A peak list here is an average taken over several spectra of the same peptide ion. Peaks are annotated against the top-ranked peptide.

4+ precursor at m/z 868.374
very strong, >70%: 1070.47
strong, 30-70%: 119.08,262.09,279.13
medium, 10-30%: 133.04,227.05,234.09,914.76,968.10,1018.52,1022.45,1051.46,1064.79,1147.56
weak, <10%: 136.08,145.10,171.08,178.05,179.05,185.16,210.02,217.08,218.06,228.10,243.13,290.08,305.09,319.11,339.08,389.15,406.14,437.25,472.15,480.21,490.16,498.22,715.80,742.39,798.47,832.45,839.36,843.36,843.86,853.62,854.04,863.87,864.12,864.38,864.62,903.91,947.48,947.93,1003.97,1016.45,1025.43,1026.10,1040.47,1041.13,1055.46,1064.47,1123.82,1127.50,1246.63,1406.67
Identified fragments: imm(C(cam)) 133.04, imm(Y) 136.08, internal C(+57.02)G 218.06, a2 234.09, b2 262.09, y2 279.13, internal C(+57.02)GS 305.09, b3 319.11, b4 406.14, b23 3+ 839.36, prec-H2O 4+ 863.87, prec-NH3 4+ 864.12, prec-NH3 4+ M+1 864.38, prec-NH3 4+ M+2 864.62, y16 2+ 903.91, y25 3+ 914.76, y26 3+ 968.10, y18 2+ 1003.97, y27 3+ 1022.45, y28 3+ 1051.46, b29 3+ 1064.79, y29 3+ 1070.47, y30 3+ 1123.82, y20 2+ 1127.50
What it could be:
- TC(+57.02)GSYC(+57.02)GGRAFSC(+57.02)ISAC(+57.02)GPRPGRC(+57.02)C(+57.02)ITAAPY | 90%
Mods: carbamidomethylation on C2, carbamidomethylation on C6, carbamidomethylation on C13, carbamidomethylation on C17, carbamidomethylation on C24 and carbamidomethylation on C25 | Formula: C141H220N46O45S6 | Explained intensity: 56% | Bond coverage: 11 of 30 | Order not shown by the fragments: G7-F11, S12-C13, I14-S15, A16-R23, C24-A29, P30-Y31

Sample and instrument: The sample was sourced from Homo sapiens. How were the ions fragmented? By HCD.